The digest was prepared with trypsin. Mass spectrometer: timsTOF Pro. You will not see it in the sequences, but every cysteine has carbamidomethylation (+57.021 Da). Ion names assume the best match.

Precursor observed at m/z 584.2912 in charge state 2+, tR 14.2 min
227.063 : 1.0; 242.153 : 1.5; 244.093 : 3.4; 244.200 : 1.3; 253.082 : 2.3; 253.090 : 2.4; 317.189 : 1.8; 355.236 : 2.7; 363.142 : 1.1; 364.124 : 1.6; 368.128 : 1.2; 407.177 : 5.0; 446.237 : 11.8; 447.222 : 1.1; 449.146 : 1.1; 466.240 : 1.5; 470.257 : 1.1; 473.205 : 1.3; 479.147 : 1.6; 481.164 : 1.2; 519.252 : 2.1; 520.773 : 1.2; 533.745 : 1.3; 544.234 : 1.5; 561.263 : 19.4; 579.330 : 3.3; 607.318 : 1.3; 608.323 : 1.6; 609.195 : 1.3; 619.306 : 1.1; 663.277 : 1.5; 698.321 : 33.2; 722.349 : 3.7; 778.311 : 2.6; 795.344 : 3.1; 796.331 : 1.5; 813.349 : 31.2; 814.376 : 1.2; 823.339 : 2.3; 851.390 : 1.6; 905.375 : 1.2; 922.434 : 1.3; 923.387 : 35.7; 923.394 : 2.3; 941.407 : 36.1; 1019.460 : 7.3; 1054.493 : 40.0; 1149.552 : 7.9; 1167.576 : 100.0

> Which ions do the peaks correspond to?
317.189 = y3, 446.237 = y4, 561.263 = y5, 698.321 = y6, 813.349 = y7, 407.177 = y7++, 941.407 = y8, 1054.493 = y9, 355.236 = b3, 470.257 = b4, 607.318 = b5, 722.349 = b6, 851.390 = b7, 922.434 = b8, 544.234 = y5-NH3, 795.344 = y7-H2O, 796.331 = y7-NH3, 923.394 = y8-H2O, 1167.576 = prec, 244.093 = internal-QD

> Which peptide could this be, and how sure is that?
* ILQDHDEAAR: high

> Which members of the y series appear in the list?
y3, y4, y5, y6, y7, y8 and y9.